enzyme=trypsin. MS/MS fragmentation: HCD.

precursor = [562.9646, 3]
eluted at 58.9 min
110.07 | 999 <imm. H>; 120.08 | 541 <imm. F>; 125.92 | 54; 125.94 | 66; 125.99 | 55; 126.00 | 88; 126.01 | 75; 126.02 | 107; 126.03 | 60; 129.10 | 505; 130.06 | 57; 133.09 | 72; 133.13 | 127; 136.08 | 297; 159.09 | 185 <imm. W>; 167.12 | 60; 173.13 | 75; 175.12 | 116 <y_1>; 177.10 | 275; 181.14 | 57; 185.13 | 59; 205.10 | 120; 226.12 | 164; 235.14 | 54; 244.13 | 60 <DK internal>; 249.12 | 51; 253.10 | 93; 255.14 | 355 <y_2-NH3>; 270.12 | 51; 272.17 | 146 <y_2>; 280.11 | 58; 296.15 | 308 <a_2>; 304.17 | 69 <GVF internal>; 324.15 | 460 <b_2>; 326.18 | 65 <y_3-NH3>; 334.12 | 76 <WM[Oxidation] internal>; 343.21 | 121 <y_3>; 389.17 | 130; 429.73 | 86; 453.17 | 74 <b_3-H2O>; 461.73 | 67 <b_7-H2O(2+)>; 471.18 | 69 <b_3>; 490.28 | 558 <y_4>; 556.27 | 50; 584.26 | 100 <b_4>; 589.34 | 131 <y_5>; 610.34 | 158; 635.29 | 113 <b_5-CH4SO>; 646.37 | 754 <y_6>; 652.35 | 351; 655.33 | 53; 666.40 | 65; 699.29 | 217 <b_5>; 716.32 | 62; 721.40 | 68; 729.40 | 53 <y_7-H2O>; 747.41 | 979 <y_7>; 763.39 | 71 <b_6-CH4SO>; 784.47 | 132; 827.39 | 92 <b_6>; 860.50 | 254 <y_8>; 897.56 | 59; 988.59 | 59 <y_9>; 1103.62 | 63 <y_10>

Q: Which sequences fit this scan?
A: HWM[Oxidation]LDKLTGVFAPR (firm)

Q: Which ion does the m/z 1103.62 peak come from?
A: The peak at m/z 1103.62 belongs to y_10, i.e. the last 10 residues (DKLTGVFAPR), charge 1+.

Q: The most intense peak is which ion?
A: m/z 110.07 is assigned as imm. H, that is, the immonium ion of histidine.